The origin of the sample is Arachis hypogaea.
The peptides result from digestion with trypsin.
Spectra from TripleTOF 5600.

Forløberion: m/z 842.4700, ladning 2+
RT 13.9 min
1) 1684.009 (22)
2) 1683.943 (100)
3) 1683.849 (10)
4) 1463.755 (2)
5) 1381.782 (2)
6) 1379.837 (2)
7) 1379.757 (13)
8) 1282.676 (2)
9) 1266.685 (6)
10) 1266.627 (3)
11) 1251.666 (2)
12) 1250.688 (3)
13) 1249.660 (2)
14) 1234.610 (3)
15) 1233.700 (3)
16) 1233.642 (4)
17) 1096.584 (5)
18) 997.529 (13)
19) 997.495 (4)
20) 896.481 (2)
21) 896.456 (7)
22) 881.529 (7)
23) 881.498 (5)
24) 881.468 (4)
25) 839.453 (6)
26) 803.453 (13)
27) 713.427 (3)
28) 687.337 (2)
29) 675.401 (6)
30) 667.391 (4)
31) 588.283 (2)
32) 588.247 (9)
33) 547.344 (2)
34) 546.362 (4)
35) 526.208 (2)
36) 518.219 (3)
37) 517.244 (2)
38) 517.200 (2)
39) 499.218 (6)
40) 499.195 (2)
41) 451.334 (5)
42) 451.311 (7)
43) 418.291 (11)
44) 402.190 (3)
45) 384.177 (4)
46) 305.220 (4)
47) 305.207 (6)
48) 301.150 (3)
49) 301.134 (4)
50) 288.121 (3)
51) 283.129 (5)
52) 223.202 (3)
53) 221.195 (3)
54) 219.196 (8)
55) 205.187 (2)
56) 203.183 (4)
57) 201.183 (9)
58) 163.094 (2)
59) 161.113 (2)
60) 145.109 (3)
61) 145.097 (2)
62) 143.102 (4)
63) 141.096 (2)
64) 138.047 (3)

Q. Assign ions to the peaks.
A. y1 +K(itraq8) (451.311) | y3 +FD (713.427) | y5 +PA (881.498) | y8 +QEQ (1266.685) | b1 +(itraq8)-L (418.291) | b2 +Q (546.362) | b3 +E (675.401) | b4 +Q (803.453) | b8 (1233.642) | y8-NH3 (1249.660) | prec (1683.943)

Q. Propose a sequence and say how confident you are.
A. (itraq8)-LQEQPAFDK(itraq8) - 0.90